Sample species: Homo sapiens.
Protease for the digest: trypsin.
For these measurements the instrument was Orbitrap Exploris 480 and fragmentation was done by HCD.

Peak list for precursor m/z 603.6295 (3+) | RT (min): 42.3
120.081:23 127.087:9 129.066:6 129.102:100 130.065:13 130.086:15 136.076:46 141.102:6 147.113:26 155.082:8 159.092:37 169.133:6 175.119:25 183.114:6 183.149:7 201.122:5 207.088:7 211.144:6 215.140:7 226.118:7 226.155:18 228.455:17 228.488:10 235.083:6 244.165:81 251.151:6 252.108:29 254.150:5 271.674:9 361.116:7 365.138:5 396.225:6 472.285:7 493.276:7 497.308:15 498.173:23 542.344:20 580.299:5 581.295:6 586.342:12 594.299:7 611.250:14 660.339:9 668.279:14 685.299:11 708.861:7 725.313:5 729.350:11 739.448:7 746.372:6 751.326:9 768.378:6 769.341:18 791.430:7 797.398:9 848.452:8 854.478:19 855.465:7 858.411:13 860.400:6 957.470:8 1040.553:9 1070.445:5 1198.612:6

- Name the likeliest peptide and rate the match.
  - HNMDIGTWDNKGPVPK (confident)

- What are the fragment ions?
  147.113 -> y1, 244.165 -> y2, 497.308 -> y5, 739.448 -> y7, 854.478 -> y8, 1040.553 -> y9, 1198.612 -> y11, 252.108 -> b2, 498.173 -> b4, 611.250 -> b5, 668.279 -> b6, 769.341 -> b7, 1070.445 -> b9, 685.299 -> b12^2+, 129.102 -> y1-H2O, 130.086 -> y1-NH3, 226.155 -> y2-H2O, 235.083 -> b2-NH3, 365.138 -> b3-H2O, 751.326 -> b7-H2O, 725.313 -> b13-NH3^2+, 127.087 -> int GP-CO, 155.082 -> int GP, 254.150 -> int GPV, 361.116 -> int NMD, 159.092 -> Imm-W

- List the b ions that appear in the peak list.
  b2, b4, b5, b6, b7, b9 and b12.

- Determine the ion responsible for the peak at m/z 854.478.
  m/z 854.478: y8, the last 8 residues (DNKGPVPK), charge 1+.

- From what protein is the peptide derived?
  YTH domain-containing family protein 1 (YTHDF1, Q9BYJ9), residues 267 to 282.

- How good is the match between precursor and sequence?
  Calculated m/z 603.6298 implies an error of -0.5 ppm.